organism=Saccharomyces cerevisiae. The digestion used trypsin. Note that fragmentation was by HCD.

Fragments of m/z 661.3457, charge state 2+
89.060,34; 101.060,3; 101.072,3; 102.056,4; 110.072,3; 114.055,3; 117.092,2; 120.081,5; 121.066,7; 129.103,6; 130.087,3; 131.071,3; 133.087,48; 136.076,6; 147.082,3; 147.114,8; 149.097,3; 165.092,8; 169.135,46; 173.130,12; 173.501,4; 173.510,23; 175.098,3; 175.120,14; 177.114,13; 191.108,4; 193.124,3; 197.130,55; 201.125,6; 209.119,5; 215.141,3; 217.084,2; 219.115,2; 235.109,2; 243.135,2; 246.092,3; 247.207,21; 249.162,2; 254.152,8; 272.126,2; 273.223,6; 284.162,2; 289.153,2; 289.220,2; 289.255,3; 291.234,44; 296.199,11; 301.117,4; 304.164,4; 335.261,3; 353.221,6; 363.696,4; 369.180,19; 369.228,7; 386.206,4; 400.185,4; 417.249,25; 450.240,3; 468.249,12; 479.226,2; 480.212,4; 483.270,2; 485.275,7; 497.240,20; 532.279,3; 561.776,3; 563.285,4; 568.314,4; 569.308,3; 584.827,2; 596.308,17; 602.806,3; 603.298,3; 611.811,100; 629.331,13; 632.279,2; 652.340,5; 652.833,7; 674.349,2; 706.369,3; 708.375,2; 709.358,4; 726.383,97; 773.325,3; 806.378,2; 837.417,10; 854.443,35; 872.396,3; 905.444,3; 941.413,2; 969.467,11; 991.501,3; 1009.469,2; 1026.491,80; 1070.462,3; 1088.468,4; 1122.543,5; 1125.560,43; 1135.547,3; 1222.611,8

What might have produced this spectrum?
VPVGDQPPDIER
Posterior probability: 0.99
Other possibilities: n/a

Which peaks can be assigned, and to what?
611.81 y11^2, 726.38 y6, 1026.49 y9, 197.13 b2, 169.14 a2, 1125.56 y10, 854.44 y7, 417.25 y3, 497.24 internal PVGDQ, 369.18 internal PVGD, 596.31 b6, 175.12 y1, 629.33 y5, 468.25 b5, 969.47 y8, 296.20 b3, 837.42 y7-NH3, 254.15 internal PVG, 1222.61 y11, 652.83 precursor-NH3^2, 353.22 b4, 652.34 precursor-H2O^2, 709.36 y6-NH3, 363.70 y6^2, 568.31 a6, 400.19 internal VGDQ, 304.16 y2, 102.06 Imm-E, 301.12 internal GDQ, 563.29 y10^2, 602.81 y11-H2O^2, 532.28 y4, 905.44 b9, 101.07 Imm-Q, 603.30 y11-NH3^2, 450.24 b5-H2O, 215.14 internal IE-CO, 1009.47 y9-NH3, 272.13 internal VGD, 243.14 internal IE, 708.38 y6-H2O

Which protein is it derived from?
Vacuolar protein sorting-associated protein 1 (VPS1, P21576), residues 185 to 196.

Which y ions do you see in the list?
y1, y2, y3, y4, y5, y6, y7, y8, y9, y10 and y11.

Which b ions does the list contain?
b2, b3, b4, b5, b6 and b9.

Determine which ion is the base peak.
Identity of m/z 611.811: y11^2 - the last 11 residues (PVGDQPPDIER), charge 2+.